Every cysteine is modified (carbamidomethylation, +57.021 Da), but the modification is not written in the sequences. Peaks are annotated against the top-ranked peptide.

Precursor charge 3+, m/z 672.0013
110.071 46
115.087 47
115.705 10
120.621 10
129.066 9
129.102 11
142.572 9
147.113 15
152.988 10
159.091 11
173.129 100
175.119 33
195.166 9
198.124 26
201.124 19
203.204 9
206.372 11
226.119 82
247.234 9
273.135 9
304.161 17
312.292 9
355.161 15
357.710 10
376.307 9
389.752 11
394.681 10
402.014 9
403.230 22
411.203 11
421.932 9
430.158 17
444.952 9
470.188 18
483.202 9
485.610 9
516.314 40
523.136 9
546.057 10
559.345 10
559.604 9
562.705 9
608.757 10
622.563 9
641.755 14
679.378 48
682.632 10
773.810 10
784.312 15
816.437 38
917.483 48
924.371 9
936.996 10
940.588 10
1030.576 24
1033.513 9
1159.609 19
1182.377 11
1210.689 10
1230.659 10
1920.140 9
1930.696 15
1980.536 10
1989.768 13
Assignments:
y1 +R: 175.12
y2 +E: 304.16
y3 +V: 403.23
y4 +I: 516.31
y5 +Y: 679.38
y6 +H: 816.44
y7 +T: 917.48
y8 +I: 1030.58
y9 +E: 1159.61
y10 +A: 1230.66
b2 +SL: 201.12
a2: 173.13
GA internal: 129.07
PQ-CO internal: 198.12
PQ internal: 226.12
PQE internal: 355.16
QEDG internal: 430.16
PQED internal: 470.19
immonium H: 110.07
Possible identities: {"SLPQEDGGAEITHYIVER": "confident"}
Modifications: none | Formula: C87H136N24O31 | Calculated mass: 2012.9803 Da | Share of listed intensity explained: 56% | Backbone bonds with an ion: 11 of 17 | Species: Homo sapiens

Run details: This one is from Homo sapiens. Experimental condition: clinical group: histologically normal; time: adult; material: heart; extract: basic reversed-phase peptide fractionation; method: basic reversed-phase fractionation, LTQ Orbitrap Elite; fraction: 01. The peptide ions were fragmented by HCD.